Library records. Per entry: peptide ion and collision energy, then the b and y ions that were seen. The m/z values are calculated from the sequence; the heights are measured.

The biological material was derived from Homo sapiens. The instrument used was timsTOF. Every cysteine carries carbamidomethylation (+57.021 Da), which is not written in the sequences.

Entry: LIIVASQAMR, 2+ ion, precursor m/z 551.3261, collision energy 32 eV
(227.18,442) [b2]
(306.16,472) [y2]
(340.26,412) [b3]
(439.33,412) [b4]
(663.32,180) [y6]
(762.39,819) [y7]
(875.48,999) [y8]
(988.56,223) [y9]

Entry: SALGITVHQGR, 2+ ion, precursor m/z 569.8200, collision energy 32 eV
(272.16,760) [b3]
(329.18,970) [b4]
(360.20,421) [y3]
(442.27,163) [b5]
(497.26,961) [y4]
(543.31,268) [b6]
(596.33,158) [y5]
(642.38,186) [b7]
(697.37,970) [y6]
(779.44,296) [b8]
(810.46,645) [y7]
(867.48,999) [y8]
(907.50,435) [b9]
(964.52,205) [b10]
(980.56,683) [y9]

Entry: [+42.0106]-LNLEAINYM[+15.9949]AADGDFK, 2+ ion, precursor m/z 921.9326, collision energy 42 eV
(270.14,286) [b2]
(294.18,400) [y2]
(383.23,795) [b3]
(409.21,404) [y3]
(466.23,286) [y4]
(512.27,549) [b4]
(581.26,304) [y5]
(583.31,999) [b5]
(652.29,295) [y6]
(696.39,340) [b6]
(723.33,354) [y7]
(810.44,313) [b7]
(870.37,218) [y8]
(973.50,390) [b8]
(1033.43,295) [y9]
(1147.47,272) [y10]
(1191.57,118) [b10]
(1260.56,318) [y11]
(1262.61,549) [b11]
(1331.59,409) [y12]
(1460.64,154) [y13]
(1573.72,227) [y14]
(1687.76,313) [y15]
(1696.75,250) [b15]

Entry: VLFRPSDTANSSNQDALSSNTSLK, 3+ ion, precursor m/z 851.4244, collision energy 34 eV
(260.20,251) [y2]
(347.23,105) [y3]
(360.23,121) [b3]
(448.28,199) [y4]
(460.76,189) [y9++]
(494.27,281) [b9++]
(516.33,102) [b4]
(551.29,269) [b10++]
(562.32,197) [y5]
(582.30,356) [y11++]
(594.80,328) [b11++]
(639.32,199) [y12++]
(649.35,189) [y6]
(682.84,185) [y13++]
(695.34,227) [b13++]
(726.35,153) [y14++]
(736.38,999) [y7]
(759.37,219) [b14++]
(783.37,163) [y15++]
(815.44,173) [b7]
(816.88,219) [b15++]
(818.89,189) [y16++]
(849.47,123) [y8]
(852.40,175) [b16++]
(908.94,203) [b17++]
(920.50,84) [y9]
(952.46,181) [b18++]
(987.53,121) [b9]
(1018.97,332) [y20++]
(1035.53,151) [y10]
(1053.00,231) [b20++]
(1101.57,157) [b10]
(1103.52,96) [b21++]
(1163.59,92) [y11]
(1170.56,139) [y22++]
(1188.60,74) [b11]
(1275.63,109) [b12]
(1277.63,113) [y12]
(1364.67,257) [y13]
(1389.68,70) [b13]
(1517.73,310) [b14]

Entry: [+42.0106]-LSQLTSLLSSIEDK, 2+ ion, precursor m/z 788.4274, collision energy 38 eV
(262.14,999) [y2]
(371.19,820) [b3]
(391.18,679) [y3]
(484.28,886) [b4]
(585.32,707) [b5]
(672.36,434) [b6]
(678.33,792) [y6]
(791.41,556) [y7]
(904.50,923) [y8]
(985.56,311) [b9]
(991.53,565) [y9]
(1092.58,631) [y10]
(1205.66,575) [y11]
(1333.72,650) [y12]

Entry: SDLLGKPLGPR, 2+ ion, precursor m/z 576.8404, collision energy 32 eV
(272.17,136) [y2]
(316.15,502) [b3]
(329.19,102) [y3]
(429.23,416) [b4]
(442.28,91) [y4]
(486.26,60) [b5]
(539.33,288) [y5]
(614.35,108) [b6]
(667.42,316) [y6]
(711.40,96) [b7]
(724.45,999) [y7]
(824.49,87) [b8]
(837.53,295) [y8]
(881.51,125) [b9]
(950.61,121) [y9]